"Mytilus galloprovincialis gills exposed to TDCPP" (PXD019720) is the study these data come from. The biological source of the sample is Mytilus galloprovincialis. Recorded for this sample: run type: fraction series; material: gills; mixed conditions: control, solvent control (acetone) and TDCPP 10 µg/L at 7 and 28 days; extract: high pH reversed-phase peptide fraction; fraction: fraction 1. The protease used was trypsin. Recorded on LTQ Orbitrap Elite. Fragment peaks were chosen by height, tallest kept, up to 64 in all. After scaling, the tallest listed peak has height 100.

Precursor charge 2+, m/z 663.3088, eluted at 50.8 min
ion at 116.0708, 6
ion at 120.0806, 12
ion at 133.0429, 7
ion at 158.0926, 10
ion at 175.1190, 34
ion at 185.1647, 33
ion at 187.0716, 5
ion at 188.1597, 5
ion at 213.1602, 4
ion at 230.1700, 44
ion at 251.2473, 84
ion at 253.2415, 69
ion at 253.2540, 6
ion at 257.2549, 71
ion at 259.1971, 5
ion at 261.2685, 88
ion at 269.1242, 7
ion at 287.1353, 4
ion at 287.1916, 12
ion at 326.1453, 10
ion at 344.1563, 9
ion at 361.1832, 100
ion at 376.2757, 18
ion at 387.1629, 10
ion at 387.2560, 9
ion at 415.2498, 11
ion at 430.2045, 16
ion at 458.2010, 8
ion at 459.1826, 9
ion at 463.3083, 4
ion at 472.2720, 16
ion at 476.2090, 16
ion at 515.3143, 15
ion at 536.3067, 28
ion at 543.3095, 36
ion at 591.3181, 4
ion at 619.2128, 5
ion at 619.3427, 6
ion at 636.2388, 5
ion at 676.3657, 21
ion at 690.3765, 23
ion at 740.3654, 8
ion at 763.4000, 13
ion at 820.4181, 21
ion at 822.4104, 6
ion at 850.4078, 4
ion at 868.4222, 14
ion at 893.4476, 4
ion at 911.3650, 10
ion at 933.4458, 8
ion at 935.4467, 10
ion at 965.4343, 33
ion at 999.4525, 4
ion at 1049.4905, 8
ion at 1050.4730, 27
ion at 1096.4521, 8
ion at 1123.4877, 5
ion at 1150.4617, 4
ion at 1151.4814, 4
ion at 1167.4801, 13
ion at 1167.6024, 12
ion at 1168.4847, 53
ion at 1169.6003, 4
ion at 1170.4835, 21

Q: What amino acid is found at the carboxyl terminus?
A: Arginine (R)

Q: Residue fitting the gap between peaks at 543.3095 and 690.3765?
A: The separation is 147.0670, consistent with phenylalanine (F) at residue mass 147.0684.

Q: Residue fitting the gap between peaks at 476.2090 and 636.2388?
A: The gap amounts to 160.0298; the matching residue is cysteine (C) with carbamidomethylation at residue mass 160.0306.

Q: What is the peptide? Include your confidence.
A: [TMT6plex]-GQGAFC[Carbamidomethyl]N[Deamidated]GER
Posterior probability: 0.99

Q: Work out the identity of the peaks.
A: {"y1": 175.1190, "y3": 361.1832, "y4": 476.2090, "y5": 636.2388, "y8": 911.3650, "b1": 287.1916, "b2": 415.2498, "b3": 472.2720, "b4": 543.3095, "b5": 690.3765, "b6": 850.4078, "b7": 965.4343, "y1-NH3": 158.0926, "y2-NH3": 287.1353, "y3-NH3": 344.1563, "y4-H2O": 458.2010, "y4-NH3": 459.1826, "y5-NH3": 619.2128, "a1": 259.1971, "a2": 387.2560, "a4": 515.3143, "a6": 822.4104, "imm F": 120.0806, "imm C(cam)": 133.0429, "intact tag": 230.1700}

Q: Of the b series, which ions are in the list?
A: b1, b2, b3, b4, b5, b6 and b7.

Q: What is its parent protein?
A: Inositol-1-monophosphatase (MGAL_10B085758, A0A8B6HF76), residues 122 to 131.

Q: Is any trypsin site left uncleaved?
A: Missed cleavages: none.

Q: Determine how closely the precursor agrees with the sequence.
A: The deviation from the calculated m/z of 663.3089 is -0.2 ppm.